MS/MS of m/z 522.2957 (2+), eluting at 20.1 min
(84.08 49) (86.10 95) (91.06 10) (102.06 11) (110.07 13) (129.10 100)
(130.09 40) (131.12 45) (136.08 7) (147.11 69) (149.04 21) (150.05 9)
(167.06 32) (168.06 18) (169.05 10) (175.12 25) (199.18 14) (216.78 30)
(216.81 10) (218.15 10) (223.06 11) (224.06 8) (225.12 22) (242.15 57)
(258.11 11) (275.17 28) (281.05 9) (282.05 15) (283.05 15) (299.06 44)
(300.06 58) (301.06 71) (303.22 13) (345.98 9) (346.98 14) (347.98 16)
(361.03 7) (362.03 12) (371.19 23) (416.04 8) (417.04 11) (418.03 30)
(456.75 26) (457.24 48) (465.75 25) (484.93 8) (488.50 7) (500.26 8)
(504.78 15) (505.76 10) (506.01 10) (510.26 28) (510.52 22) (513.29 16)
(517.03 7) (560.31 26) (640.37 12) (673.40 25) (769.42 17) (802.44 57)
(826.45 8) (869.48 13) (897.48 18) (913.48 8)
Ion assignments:
y1: 147.11
y2: 303.22
y4: 560.31
y5: 673.40
y6: 802.44
y7++: 465.75
b2: 242.15
b3: 371.19
b7: 897.48
y1-H2O: 129.10
y1-NH3: 130.09
y7-NH3: 913.48
y7-H2O++: 456.75
y7-NH3++: 457.24
b2-NH3: 225.12
a7: 869.48
prec-H2O++: 513.29
immonium K-NH3: 84.08
immonium L/I: 86.10
immonium E: 102.06
Peptide: LQEIQERK
P(correct): 99%
Modified residues: none; Formula: C44H78N14O15; Calculated mass: 1042.5771 Da; Precursor error: -0.2 ppm; Share of listed intensity explained: 48%; Protein: Rho GTPase-activating protein 10 (Arhgap10, Q6Y5D8); Measured neutral mass: 1042.577 Da; Stretches of unproven order: Q5-E6

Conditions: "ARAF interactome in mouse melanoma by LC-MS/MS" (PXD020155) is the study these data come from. The sample was sourced from Mus musculus. Experimental condition: strain: NRAS-mutated mouse melanoma cells; material: cultured melanoma cells; medium: HAM F-12 with 10% fetal bovine serum; extract: anti-ARAF immunoprecipitation, on-bead tryptic digest. Cleaved with trypsin. Fragment spectra were generated by HCD and measured on Q Exactive HF-X.